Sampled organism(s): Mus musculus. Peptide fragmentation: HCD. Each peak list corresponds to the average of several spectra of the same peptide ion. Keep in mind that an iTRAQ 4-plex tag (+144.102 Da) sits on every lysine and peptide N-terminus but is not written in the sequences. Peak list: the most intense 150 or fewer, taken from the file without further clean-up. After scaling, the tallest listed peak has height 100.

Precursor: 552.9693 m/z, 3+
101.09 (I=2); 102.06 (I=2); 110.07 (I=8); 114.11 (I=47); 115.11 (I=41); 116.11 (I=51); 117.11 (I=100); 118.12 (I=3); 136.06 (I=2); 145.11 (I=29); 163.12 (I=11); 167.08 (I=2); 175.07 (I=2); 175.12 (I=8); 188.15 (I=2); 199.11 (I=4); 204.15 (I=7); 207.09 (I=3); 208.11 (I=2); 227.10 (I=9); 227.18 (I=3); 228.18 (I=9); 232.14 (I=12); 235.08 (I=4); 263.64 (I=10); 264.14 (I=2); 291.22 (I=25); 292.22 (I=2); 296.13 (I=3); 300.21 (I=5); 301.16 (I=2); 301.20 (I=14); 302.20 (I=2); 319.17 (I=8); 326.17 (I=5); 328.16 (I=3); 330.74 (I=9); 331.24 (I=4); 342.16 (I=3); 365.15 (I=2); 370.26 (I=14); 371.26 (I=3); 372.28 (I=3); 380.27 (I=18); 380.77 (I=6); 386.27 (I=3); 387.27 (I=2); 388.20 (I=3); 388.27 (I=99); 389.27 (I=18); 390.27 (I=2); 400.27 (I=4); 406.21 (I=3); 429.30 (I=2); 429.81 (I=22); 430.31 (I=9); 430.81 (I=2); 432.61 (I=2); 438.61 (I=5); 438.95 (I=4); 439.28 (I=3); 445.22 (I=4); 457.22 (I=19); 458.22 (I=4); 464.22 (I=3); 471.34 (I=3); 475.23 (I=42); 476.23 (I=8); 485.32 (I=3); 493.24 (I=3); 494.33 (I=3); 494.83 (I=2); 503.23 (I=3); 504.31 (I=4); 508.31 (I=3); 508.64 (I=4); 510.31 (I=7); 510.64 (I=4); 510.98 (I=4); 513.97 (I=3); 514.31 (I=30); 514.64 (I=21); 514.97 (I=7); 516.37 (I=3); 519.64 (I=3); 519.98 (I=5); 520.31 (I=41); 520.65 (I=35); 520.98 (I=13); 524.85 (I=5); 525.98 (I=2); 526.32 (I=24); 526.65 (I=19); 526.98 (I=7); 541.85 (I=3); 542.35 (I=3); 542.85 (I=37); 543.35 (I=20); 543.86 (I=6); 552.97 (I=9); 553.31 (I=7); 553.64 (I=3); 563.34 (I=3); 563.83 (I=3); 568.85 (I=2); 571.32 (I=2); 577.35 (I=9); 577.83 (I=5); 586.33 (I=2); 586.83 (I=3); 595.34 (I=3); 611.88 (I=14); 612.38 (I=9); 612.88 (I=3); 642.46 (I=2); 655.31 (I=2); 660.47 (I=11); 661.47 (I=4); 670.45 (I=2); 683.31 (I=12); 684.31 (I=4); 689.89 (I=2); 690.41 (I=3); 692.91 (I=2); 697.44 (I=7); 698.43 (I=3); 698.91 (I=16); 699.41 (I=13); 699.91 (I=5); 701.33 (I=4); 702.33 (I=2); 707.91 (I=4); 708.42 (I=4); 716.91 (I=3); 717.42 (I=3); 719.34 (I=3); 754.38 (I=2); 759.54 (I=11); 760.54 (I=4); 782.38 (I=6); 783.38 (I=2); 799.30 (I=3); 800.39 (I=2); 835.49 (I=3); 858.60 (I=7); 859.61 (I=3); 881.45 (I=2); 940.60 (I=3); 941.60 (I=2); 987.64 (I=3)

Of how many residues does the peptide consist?
The peptide is 11 residues long.

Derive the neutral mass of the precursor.
1655.886 Da, i.e. (m/z − 1.00728) × 3.

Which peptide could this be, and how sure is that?
SSSS[+79.9663]PEVVKPK 98%

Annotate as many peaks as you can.
117.11 -> reporter | 388.27 -> y2 | 116.11 -> reporter | 114.11 -> reporter | 475.23 -> b4-H3PO4 | 520.31 -> precursor-H3PO4 3+ | 115.11 -> reporter | 542.85 -> y7 2+ | 520.65 -> precursor-H3PO4 3+ M+1 | 145.11 -> whole tag | 291.22 -> y1 | 429.81 -> y5 2+ | 543.35 -> y7 2+ M+1 | 380.27 -> y4 2+ | 389.27 -> y2 M+1 | 370.26 -> y2-H2O | 520.98 -> precursor-H3PO4 3+ M+2 | 232.14 -> b1 | 660.47 -> y3 | 759.54 -> y4 | 227.10 -> int. PE | 430.31 -> y5 2+ M+1 | 552.97 -> precursor 3+ | 330.74 -> y3 2+ | 476.23 -> b4-H3PO4 M+1 | 319.17 -> b2 | 204.15 -> a1 | 697.44 -> int. PEVVK | 858.60 -> y5 | 553.31 -> precursor 3+ M+1 | 380.77 -> y4 2+ M+1 | 543.86 -> y7 2+ M+2 | 326.17 -> int. PEV | 701.33 -> b6-H3PO4 | 199.11 -> int. PE-CO | 661.47 -> y3 M+1 | 760.54 -> y4 M+1 | 331.24 -> y3 2+ M+1 | 799.30 -> b6 | 406.21 -> b3 | 553.64 -> precursor 3+ M+2 | 494.33 -> y6 2+ | 859.61 -> y5 M+1 | 485.32 -> y6-H2O 2+ | 372.28 -> int. VK | 388.20 -> b3-H2O | 371.26 -> y2-H2O M+1 | 987.64 -> y6 | 586.83 -> b9-H3PO4 2+ M+1 | 118.12 -> reporter M+1 | 471.34 -> int. VVK | 292.22 -> y1 M+1 | 586.33 -> b9-H3PO4 2+ | 430.81 -> y5 2+ M+2 | 301.16 -> b2-H2O | 390.27 -> y2 M+2 | 102.06 -> imm(E) | 494.83 -> y6 2+ M+1 | 800.39 -> b7-H3PO4 | 702.33 -> b6-H3PO4 M+1 | 642.46 -> y3-H2O | 175.07 -> int. SS

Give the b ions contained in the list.
b1, b2, b3 and b6.

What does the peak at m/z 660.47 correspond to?
m/z: 660.47 | Ion: y3 | Description: the last 3 residues (KPK), charge 1+